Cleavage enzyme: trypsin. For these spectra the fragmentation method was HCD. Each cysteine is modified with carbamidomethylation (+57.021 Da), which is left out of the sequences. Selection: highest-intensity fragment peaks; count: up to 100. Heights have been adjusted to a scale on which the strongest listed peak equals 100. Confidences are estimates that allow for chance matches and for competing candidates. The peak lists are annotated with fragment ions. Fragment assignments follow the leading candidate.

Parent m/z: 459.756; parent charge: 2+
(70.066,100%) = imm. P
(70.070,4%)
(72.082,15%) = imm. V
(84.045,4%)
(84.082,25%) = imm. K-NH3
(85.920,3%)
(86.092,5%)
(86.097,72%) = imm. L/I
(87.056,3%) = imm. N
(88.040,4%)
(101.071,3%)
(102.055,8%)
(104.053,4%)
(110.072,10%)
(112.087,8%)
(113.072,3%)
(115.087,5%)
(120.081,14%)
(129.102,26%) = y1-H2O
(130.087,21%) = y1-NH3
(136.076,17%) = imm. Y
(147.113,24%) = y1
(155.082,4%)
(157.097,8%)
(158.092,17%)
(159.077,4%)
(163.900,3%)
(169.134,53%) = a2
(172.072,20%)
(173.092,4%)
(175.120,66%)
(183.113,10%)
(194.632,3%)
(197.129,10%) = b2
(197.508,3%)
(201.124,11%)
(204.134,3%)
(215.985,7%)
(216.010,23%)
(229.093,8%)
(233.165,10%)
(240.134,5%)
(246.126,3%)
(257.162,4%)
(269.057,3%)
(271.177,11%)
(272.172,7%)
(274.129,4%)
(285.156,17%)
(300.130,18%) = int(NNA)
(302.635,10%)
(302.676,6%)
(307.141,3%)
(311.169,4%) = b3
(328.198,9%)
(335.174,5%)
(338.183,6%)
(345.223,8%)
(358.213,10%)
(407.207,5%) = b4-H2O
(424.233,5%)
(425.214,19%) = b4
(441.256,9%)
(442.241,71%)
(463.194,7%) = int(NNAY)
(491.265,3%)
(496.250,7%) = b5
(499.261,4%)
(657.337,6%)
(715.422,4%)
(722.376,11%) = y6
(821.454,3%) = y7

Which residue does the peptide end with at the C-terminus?
K, that is, lysine.

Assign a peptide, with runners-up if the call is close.
PVNNAYIK, probability 99%

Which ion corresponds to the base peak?
The signal at m/z 70.066 is annotated imm. P: the immonium ion of proline.

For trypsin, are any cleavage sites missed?
None present.

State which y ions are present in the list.
y1, y6 and y7.